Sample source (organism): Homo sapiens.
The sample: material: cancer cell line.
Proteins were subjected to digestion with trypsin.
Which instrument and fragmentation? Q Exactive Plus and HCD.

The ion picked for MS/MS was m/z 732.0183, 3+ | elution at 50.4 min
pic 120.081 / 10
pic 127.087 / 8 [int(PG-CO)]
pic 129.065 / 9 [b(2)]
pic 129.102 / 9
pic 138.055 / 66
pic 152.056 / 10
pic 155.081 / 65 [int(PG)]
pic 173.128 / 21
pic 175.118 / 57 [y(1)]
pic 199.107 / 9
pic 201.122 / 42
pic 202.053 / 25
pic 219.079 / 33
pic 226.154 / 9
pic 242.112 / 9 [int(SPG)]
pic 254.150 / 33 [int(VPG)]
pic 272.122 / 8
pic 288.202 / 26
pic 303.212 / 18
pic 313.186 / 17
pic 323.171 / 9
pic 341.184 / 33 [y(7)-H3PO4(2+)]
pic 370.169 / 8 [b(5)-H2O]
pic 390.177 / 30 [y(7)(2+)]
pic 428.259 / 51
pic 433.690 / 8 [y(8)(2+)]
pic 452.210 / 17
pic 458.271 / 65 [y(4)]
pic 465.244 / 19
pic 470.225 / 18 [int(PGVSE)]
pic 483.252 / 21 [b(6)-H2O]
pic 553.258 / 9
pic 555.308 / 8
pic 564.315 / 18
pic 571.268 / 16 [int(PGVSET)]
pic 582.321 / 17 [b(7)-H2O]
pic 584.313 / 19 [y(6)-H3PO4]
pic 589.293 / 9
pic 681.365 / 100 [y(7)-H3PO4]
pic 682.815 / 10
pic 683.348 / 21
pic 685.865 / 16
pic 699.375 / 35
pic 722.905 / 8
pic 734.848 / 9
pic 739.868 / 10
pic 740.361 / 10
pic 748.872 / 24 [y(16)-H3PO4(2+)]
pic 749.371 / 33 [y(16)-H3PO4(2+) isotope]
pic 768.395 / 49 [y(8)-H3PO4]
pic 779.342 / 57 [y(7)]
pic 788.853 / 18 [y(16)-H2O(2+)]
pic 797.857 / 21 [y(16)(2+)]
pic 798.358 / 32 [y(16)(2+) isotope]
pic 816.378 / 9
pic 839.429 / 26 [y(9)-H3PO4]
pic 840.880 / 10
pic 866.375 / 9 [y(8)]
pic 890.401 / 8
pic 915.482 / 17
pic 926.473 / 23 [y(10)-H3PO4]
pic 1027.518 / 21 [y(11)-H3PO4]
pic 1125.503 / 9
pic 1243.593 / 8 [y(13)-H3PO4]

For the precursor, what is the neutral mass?
Computed: 2193.033 Da. Method: (m/z − 1.00728) × 3.

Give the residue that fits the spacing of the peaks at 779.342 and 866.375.
Delta = 87.033; match: serine (S) (residue mass 87.032).

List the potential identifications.
GAASTLVPGVSETSASPGS(ph)PSVR
Estimated confidence: 0.99

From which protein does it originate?
Helicase SRCAP (SRCAP, Q6ZRS2), residues 2772 to 2794.

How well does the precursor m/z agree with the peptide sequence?
Since the calculated m/z is 732.0178, the error works out to +0.7 ppm.

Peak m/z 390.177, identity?
That peak, m/z 390.177, is y(7)(2+): the last 7 residues (PGSPSVR), charge 2+.

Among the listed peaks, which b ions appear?
b2.